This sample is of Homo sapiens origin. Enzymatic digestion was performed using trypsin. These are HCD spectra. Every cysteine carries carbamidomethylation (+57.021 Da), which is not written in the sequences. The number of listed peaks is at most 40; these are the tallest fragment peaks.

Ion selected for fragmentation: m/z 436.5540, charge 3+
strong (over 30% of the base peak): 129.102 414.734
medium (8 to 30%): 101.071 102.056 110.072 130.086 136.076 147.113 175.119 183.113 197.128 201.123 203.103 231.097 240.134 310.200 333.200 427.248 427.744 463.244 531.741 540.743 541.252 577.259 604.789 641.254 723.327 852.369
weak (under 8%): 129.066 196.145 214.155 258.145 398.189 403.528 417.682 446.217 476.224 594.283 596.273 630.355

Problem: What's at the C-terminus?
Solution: Arginine, symbol R.

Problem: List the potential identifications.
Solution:
  VKEVEEMCKR (confidence 99%)

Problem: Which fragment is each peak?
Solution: 102.056: imm E | 175.119: y(1) | 403.528: y(9)^3 | 417.682: y(6)-18^2 | 446.217: y(3)-17 | 463.244: y(3) | 476.224: y(7)^2 | 531.741: y(8)-18^2 | 540.743: y(8)^2 | 577.259: y(4)-17 | 594.283: y(4) | 596.273: y(9)-17^2 | 604.789: y(9)^2 | 723.327: y(5) | 852.369: y(6)